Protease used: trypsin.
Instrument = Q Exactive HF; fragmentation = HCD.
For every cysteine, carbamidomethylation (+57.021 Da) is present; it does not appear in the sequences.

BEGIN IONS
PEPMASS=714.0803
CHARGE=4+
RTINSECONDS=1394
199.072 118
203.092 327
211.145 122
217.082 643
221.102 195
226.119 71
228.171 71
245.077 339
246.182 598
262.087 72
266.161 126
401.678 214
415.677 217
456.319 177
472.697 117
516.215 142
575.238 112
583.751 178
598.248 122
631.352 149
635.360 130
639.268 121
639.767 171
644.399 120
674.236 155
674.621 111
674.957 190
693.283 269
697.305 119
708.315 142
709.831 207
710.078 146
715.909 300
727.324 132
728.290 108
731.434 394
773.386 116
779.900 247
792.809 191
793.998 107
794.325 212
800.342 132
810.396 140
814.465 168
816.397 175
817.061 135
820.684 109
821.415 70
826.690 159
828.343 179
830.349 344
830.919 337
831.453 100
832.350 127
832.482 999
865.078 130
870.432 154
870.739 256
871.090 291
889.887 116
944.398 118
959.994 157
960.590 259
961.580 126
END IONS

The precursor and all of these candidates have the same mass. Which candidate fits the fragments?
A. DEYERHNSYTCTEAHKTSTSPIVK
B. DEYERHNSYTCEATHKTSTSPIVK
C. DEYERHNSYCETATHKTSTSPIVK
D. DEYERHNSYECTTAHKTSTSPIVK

DEYERHNSYTCEATHKTSTSPIVK, option B. b and y ions with a match: 19 for A, 21 for B, 19 for C and 19 for D.

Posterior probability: 0.99
Assignments: 246.182 [y2]; 456.319 [y4]; 644.399 [y6]; 731.434 [y7]; 832.482 [y8]; 960.590 [y9]; 635.360 [y12^2]; 779.900 [y14^2]; 870.432 [y22^3]; 245.077 [b2]; 693.283 [b5]; 830.349 [b6]; 415.677 [b6^2]; 944.398 [b7]; 472.697 [b7^2]; 516.215 [b8^2]; 728.290 [b11^2]; 792.809 [b12^2]; 674.621 [b16^3]; 708.315 [b17^3]; 832.350 [b21^3]; 228.171 [y2-H2O]; 814.465 [y8-H2O]; 821.415 [y15-H2O^2]; 639.268 [b10-H2O^2]; 639.767 [b10-NH3^2]; 217.082 [a2]; 709.831 [precursor-NH3^4]; 211.145 [int PI]; 262.087 [int TC]; 266.161 [int HK]; 674.957 [b16^3+i]; 710.078 [precursor-NH3^4+i]